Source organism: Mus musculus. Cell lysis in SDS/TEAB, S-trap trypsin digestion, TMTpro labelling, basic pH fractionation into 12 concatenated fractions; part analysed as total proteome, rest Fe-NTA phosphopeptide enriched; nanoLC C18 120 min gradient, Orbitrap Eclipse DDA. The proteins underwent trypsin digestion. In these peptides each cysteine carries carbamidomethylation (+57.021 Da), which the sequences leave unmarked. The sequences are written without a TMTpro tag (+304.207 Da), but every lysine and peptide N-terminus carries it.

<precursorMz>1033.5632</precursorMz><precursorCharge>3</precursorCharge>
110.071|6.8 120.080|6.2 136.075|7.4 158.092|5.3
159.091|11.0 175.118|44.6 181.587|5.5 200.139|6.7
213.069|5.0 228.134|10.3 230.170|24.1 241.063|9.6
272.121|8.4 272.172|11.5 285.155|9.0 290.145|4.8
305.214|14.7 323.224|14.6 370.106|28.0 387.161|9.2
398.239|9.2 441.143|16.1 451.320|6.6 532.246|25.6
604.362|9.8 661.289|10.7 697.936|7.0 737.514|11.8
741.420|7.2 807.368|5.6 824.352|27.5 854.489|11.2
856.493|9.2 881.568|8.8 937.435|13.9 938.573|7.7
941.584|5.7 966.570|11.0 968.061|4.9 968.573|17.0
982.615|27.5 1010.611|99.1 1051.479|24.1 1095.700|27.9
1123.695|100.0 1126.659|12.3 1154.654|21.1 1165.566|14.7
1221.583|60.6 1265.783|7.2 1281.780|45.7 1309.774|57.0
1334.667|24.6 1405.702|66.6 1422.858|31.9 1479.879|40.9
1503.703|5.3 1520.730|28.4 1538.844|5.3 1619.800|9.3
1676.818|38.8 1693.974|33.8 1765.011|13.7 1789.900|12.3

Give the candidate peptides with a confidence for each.
KGSELWLGVDALGLNIYEQNDR
How sure: confident

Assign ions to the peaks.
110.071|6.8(?) 120.080|6.2(?) 136.075|7.4(Y immonium) 158.092|5.3(y1-17)
159.091|11.0(W immonium) 175.118|44.6(y1) 181.587|5.5(?) 200.139|6.7(internal LN-28)
213.069|5.0(?) 228.134|10.3(internal LN) 230.170|24.1(?) 241.063|9.6(?)
272.121|8.4(?) 272.172|11.5(?) 285.155|9.0(internal GLN) 290.145|4.8(y2)
305.214|14.7(intact tag) 323.224|14.6(?) 370.106|28.0(?) 387.161|9.2(y3-17)
398.239|9.2(internal LGLN) 441.143|16.1(?) 451.320|6.6(?) 532.246|25.6(y4)
604.362|9.8(?) 661.289|10.7(y5) 697.936|7.0(?) 737.514|11.8(b1)
741.420|7.2(?) 807.368|5.6(?) 824.352|27.5(y6) 854.489|11.2(?)
856.493|9.2(?) 881.568|8.8(b3) 937.435|13.9(y7) 938.573|7.7(?)
941.584|5.7(?) 966.570|11.0(?) 968.061|4.9(b13(2+)) 968.573|17.0(?)
982.615|27.5(a4) 1010.611|99.1(b4) 1051.479|24.1(y8) 1095.700|27.9(a5)
1123.695|100.0(b5) 1126.659|12.3(?) 1154.654|21.1(?) 1165.566|14.7(?)
1221.583|60.6(y10) 1265.783|7.2(?) 1281.780|45.7(a6) 1309.774|57.0(b6)
1334.667|24.6(y11) 1405.702|66.6(y12) 1422.858|31.9(b7) 1479.879|40.9(b8)
1503.703|5.3(y13-17) 1520.730|28.4(y13) 1538.844|5.3(?) 1619.800|9.3(y14)
1676.818|38.8(y15) 1693.974|33.8(b10) 1765.011|13.7(b11) 1789.900|12.3(y16)

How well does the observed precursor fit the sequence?
Taking 1033.5637 as the calculated m/z, the error equals -0.5 ppm.

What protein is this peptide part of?
Moesin (Msn, P26041), residues 212 to 233.

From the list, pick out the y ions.
y1, y2, y4, y5, y6, y7, y8, y10, y11, y12, y13, y14, y15 and y16.